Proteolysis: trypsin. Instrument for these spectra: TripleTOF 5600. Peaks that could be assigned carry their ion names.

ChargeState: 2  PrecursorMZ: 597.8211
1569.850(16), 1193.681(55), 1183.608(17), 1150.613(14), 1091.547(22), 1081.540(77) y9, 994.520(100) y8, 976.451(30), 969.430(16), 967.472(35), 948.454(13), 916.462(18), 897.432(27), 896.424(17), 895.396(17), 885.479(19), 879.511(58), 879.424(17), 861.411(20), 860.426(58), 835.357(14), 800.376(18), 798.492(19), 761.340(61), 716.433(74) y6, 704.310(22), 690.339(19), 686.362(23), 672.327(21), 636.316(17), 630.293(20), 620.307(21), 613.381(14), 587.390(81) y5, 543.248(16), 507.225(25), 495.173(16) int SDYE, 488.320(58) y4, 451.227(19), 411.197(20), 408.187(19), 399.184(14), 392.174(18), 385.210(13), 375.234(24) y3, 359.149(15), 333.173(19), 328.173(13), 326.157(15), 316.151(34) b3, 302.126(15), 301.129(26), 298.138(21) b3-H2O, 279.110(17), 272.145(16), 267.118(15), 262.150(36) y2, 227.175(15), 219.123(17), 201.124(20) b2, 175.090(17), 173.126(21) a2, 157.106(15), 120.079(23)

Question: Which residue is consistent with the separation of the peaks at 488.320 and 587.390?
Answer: The step is 99.070; valine (V) has residue mass 99.068 and matches it.

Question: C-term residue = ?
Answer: Arginine [R].

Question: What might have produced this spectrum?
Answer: LSDYEVLISR
Probability: 0.99

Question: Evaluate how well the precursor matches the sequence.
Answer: Referenced to the computed m/z of 597.8219, the error is -1.3 ppm.

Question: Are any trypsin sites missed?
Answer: None present.

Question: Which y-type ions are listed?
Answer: y2, y3, y4, y5, y6, y8 and y9.

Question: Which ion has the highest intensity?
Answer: The ion y8 gives the peak at m/z 994.520; it corresponds to the last 8 residues (DYEVLISR), charge 1+.